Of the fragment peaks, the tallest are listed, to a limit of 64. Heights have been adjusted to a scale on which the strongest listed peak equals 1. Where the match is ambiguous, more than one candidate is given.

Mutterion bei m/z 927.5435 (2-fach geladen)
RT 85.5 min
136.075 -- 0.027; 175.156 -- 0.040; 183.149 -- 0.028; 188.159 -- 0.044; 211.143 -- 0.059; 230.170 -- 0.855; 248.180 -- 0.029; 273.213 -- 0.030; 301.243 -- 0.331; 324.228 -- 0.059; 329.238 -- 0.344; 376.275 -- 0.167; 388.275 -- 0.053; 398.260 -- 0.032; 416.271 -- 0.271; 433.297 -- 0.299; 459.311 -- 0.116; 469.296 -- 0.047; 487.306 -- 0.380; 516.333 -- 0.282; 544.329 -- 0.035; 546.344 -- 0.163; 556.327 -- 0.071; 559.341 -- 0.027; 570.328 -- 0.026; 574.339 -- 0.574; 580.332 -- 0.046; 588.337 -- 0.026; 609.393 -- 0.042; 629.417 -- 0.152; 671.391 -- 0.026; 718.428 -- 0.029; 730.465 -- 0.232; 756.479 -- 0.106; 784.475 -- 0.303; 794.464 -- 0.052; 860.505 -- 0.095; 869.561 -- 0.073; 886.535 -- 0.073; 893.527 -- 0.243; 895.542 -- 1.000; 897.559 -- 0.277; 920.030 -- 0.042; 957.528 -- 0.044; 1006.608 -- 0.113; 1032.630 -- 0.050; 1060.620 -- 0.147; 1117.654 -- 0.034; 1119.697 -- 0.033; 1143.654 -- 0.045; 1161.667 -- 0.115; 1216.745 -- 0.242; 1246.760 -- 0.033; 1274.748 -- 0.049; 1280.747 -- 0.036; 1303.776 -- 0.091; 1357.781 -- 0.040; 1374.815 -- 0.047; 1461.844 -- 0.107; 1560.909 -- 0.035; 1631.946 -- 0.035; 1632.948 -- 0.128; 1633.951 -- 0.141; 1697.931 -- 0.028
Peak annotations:
mz,ion
376.275,y1+ +K(tmt)
433.297,y2+ +G
580.332,y3+ +M(ox)
794.464,y5+ +TL
957.528,y6+ +Y
1280.747,y9+ +PLL
329.238,b1+ +(tmt)-V
416.271,b2+ +S
487.306,b3+ +A
574.339,b4+ +S
671.391,b5+ +P
784.475,b6+ +L
897.559,b7+ +L
1060.620,b8+ +Y
1161.667,b9+ +T
1274.748,b10+ +L
516.333,y3-CH4SO+
629.417,y4-CH4SO+
730.465,y5-CH4SO+
893.527,y6-CH4SO+
1006.608,y7-CH4SO+
1119.697,y8-CH4SO+
1216.745,y9-CH4SO+
1303.776,y10-CH4SO+
1374.815,y11-CH4SO+
1461.844,y12-CH4SO+
398.260,b2-H2O+
469.296,b3-H2O+
556.327,b4-H2O+
1143.654,b9-H2O+
1357.781,b11-CH4SO+
301.243,a1+
388.275,a2+
459.311,a3+
546.344,a4+
756.479,a6+
869.561,a7+
1032.630,a8+
1246.760,a10+
895.542,prec-CH4SO++
183.149,PL-CO internal
211.143,PL internal
324.228,PLL internal
588.337,PLLYT internal
136.075,imm(Y)
230.170,tag ion
Top hit: (tmt)-VSASPLLYTLM(ox)GK(tmt)
Est. probability: 99%
Modified residues: a TMT 6/10/11-plex tag on the N-terminus, oxidation on M11 and a TMT 6/10/11-plex tag on K13
Chemical formula: C79[13C]8H146N16[15N]2O23S
Theoretical neutral mass: 1853.0738 Da
Mass error: -0.7 ppm
Share of listed intensity explained: 90%
Bonds covered: 12 of 12
Species: Mus musculus
Neutral mass: 1853.072 Da
Order not fixed by the main ion series: none

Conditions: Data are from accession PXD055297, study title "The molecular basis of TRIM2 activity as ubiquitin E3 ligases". Species listed for the study: Homo sapiens and Mus musculus. The sample: method: TMT isobaric labelling, high pH reversed-phase fractionation, nanoLC-MS/MS DDA; fraction: fraction 7. The proteins were cleaved with trypsin. Tandem mass spectra were obtained by HCD.